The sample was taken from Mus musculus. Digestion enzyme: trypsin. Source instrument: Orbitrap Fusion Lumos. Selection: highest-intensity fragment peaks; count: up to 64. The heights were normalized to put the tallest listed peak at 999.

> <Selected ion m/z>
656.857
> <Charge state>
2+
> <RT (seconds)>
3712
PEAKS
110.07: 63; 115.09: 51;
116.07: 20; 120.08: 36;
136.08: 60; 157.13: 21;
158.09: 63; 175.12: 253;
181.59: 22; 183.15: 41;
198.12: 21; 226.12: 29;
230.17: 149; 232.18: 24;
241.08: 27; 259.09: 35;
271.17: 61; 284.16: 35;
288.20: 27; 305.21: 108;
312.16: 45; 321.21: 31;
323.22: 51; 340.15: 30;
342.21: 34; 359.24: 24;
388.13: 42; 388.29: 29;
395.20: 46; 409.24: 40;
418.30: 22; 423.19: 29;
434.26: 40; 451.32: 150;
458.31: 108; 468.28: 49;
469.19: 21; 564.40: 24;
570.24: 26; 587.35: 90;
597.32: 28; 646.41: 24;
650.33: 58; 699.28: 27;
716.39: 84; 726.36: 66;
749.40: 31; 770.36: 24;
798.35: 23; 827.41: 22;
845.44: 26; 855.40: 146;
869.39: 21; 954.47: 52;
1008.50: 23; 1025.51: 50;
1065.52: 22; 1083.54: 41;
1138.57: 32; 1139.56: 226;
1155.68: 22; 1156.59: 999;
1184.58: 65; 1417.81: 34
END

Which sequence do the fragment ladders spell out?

The precursor, m/z 656.857 with charge state 2+, has neutral mass 1311.699 Da.

The y series is read from the C-terminus and starts from water plus a proton (19.018):
y1 175.12: +156.10 = R
y2 288.20: +113.08 = L/I
y3 359.24: +71.04 = A
y4 458.31: +99.07 = V
y5 587.35: +129.04 = E
y6 716.39: +129.04 = E
y7 845.44: +129.05 = E
Last y -> MH+ (whole peptide): 467.27 = Y with the terminal +304.21

Stepping through the b ions from the N-terminus, beginning from a proton (1.007):
b1 468.28: +467.27 = Y with the terminal +304.21
b2 597.32: +129.04 = E
b3 726.36: +129.04 = E
b4 855.40: +129.04 = E
b5 954.47: +99.07 = V
b6 1025.51: +71.04 = A
Beyond the last b ion, up to the whole peptide (MH+, less water): 269.19 = maybe L/I + R; order not shown

The matching peptide is [TMTpro]-YEEEVALR; 1311.700 Da is its calculated mass. The steps do not tell L from I, so the letters chosen there are not shown by the ladders.

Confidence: 0.99
Peak assignments: 175.12 y1; 855.40 b4; 305.21 intact tag; 458.31 y4; 587.35 y5; 716.39 y6; 726.36 b3; 158.09 y1-NH3; 271.17 y2-NH3; 136.08 imm Y; 954.47 b5; 1025.51 b6; 468.28 b1; 388.13 int EEE; 342.21 y3-NH3; 597.32 b2; 288.20 y2; 845.44 y7; 359.24 y3; 827.41 a4